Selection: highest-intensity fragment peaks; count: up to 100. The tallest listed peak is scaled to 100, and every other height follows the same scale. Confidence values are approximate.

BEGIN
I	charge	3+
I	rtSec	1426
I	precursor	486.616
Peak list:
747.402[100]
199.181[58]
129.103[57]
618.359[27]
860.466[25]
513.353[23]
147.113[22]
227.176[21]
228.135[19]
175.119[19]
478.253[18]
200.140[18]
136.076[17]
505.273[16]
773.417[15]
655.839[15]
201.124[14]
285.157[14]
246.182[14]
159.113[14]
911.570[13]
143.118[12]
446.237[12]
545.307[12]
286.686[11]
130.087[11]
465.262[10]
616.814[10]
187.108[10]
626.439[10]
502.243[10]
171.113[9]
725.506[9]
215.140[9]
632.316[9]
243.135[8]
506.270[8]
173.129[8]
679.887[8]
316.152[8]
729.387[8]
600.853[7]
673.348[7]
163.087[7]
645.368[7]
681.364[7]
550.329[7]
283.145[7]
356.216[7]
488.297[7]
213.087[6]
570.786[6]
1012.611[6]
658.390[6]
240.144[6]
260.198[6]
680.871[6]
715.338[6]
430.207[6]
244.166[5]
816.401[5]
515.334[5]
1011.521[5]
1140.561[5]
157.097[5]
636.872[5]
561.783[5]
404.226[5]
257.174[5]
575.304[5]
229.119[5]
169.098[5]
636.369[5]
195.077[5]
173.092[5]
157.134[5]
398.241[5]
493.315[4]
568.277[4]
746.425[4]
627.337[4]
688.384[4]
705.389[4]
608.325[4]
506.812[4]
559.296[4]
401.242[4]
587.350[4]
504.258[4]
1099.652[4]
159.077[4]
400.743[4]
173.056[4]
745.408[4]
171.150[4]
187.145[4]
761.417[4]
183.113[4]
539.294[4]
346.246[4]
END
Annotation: 159.113 -> a2 | 169.098 -> b2-H2O | 175.119 -> y1 | 187.108 -> b2 | 200.140 -> y3-NH3++ | 506.812 -> y9++ | 513.353 -> y4 | 550.329 -> y10++ | 600.853 -> y11++ | 626.439 -> y5 | 636.369 -> y12++ | 636.872 -> y12++ M+1 | 679.887 -> y13++ | 725.506 -> y6 | 911.570 -> y8 | 1012.611 -> y9 | 1099.652 -> y10
Best match: VSATSTGEVLPIKR (confidence 99%)
PTMs: none | Molecular formula: C63H112N18O21 | Monoisotopic mass: 1456.8249 Da | Bond coverage: 10 of 13 | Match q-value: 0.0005 | Source protein: Photosystem I reaction center subunit VI-1, chloroplastic (PSAH1, Q9SUI7) | Organism: Arabidopsis thaliana | Neutral mass: 1456.826 Da | Peptide ends: one end was not made by the enzyme

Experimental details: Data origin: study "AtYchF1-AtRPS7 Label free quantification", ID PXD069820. Sample source (organism): Arabidopsis thaliana. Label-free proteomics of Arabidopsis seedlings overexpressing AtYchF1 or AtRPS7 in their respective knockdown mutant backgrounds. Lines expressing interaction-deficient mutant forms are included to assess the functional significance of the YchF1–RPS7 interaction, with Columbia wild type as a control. Sample conditions: material: whole seedlings; time: 11 days old. Digestion protease: trypsin. Acquisition details: instrument Orbitrap Fusion Lumos, fragmentation HCD.